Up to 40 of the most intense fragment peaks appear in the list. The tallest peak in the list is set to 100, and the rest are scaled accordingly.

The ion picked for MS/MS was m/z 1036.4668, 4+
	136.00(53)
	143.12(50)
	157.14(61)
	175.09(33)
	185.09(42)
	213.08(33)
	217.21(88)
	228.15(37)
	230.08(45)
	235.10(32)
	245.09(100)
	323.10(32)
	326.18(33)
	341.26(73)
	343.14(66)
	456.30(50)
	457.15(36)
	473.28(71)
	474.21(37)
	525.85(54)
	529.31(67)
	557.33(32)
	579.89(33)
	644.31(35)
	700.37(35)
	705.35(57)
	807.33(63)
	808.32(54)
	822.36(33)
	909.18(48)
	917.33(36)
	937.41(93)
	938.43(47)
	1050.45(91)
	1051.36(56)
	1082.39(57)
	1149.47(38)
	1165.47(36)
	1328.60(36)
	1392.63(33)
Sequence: not identified
Observed mass: 4141.838 Da

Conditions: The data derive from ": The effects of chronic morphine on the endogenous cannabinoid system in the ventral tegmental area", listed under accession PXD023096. The sample derives from Rattus norvegicus. Experimental condition: strain: Sprague Dawley; material: ventral tegmental area tissue; extract: RIPA lysate, SDS-PAGE in-gel trypsin digest. Which instrument? Orbitrap Fusion Lumos. MS2 resolution: low (0.5 m/z tolerance).